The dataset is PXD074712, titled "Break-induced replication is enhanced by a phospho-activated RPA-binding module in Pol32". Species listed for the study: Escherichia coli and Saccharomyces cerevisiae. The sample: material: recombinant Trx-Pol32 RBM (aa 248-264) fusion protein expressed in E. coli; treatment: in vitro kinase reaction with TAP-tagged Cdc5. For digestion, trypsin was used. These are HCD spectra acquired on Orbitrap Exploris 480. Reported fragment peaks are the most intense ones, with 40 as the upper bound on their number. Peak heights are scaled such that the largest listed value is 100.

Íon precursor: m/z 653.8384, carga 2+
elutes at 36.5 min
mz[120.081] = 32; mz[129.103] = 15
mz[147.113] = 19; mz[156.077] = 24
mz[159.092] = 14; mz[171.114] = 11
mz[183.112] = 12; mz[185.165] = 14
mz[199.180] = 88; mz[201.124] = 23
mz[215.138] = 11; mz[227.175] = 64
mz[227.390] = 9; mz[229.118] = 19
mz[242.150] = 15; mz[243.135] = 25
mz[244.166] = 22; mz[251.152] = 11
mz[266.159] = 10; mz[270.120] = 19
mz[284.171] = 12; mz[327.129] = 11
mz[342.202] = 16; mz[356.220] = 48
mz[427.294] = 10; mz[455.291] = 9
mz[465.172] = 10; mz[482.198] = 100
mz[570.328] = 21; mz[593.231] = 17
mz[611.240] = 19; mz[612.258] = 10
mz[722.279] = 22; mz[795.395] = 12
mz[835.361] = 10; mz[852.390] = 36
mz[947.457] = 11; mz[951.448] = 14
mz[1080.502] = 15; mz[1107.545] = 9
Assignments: 156.077: y1, 270.120: y2, 482.198: y4, 611.240: y5, 852.390: y7, 951.448: y8, 1080.502: y9, 227.175: b2, 356.220: b3, 455.291: b4, 465.172: y4-NH3, 593.231: y5-H2O, 722.279: y6-NH3, 835.361: y7-NH3, 199.180: a2, 427.294: a4, 201.124: int EV-CO, 215.138: int LE-CO, 229.118: int EV, 242.150: int LQ, 243.135: int LE, 327.129: int PDN, 342.202: int LEV
Candidates:
* ILEVLQEPDNH, secure
Elemental formula: C57H91N15O20
Monoisotopic mass: 1305.6565 Da
Mass error: +4.4 ppm
Explained intensity: 72%
Cleavages seen: 7 of 10
From protein: Ferric uptake regulation protein (fur, P0A9B1)
Position in protein: 22-32
Protein's organism: Escherichia coli
Termini: one end was not made by the enzyme
Order taken from the database: L5-Q6, P8-D9